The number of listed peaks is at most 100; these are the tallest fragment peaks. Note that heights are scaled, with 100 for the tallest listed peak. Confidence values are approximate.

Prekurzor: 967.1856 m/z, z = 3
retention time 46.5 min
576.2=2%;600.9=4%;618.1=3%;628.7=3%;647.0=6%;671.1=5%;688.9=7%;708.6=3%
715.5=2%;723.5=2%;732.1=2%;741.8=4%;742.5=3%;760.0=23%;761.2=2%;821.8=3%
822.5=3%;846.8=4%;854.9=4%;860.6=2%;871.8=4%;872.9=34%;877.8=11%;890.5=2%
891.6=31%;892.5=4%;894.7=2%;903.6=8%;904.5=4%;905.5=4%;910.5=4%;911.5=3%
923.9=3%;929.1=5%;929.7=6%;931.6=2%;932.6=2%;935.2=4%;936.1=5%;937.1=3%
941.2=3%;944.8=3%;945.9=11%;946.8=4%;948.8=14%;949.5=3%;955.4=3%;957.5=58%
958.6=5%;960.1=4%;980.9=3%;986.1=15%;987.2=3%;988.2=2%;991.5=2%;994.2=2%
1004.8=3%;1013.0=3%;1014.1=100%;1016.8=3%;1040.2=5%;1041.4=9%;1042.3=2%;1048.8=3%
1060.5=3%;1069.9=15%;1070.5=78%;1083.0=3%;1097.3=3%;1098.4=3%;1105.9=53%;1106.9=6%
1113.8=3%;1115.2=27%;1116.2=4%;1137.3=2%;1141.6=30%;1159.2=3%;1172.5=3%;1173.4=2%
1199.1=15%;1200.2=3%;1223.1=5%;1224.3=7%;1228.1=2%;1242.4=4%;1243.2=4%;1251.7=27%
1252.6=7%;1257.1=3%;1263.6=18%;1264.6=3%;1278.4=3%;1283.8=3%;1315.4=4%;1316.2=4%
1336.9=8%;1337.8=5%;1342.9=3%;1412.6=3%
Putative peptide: LIM(ox)EDAAIIPLYQEAETQLRNPNLK
Est. probability: 0.99
PTMs: oxidation on M3 | Theoretical neutral mass: 2898.5161 Da | Precursor error: +6.5 ppm | Explained intensity: 56% | Bonds covered: 7 of 24 | Protein match: Peptide/nickel transport system substrate-binding protein/oligopeptide transport system substrate-binding protein (C8U37_10839, A0A2T5IKX0) | Protein's organism: Trichococcus patagoniensis | Measured neutral mass: 2898.535 Da | Order not fixed by the main ion series: M3-E4, P10-K25
What each peak is: b6 = 688.9, b7 = 760.0, b7 13C = 761.2, b8 = 872.9, y23+++ = 891.6, y16-NH3++ or y16-H2O++ = 948.8, y16++ = 957.5, b9 = 986.1, b9 13C = 987.2, y17++ or b18-H2O++ = 1014.1, y18++ = 1070.5, y19++ = 1105.9, y20++ = 1141.6, y21++ = 1199.1, y22++ or b22++ = 1263.6

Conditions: This one is from Trichococcus patagoniensis. Experimental condition: strain: DSM 18806T; material: cells; treatment: growth at 0 °C; extract: French press lysate, in-gel tryptic digest; fraction: gel slice c. enzyme=trypsin. The measurements used LTQ Orbitrap as the mass spectrometer and CID for fragmentation. The fragment scans are low resolution (about ±0.5 m/z).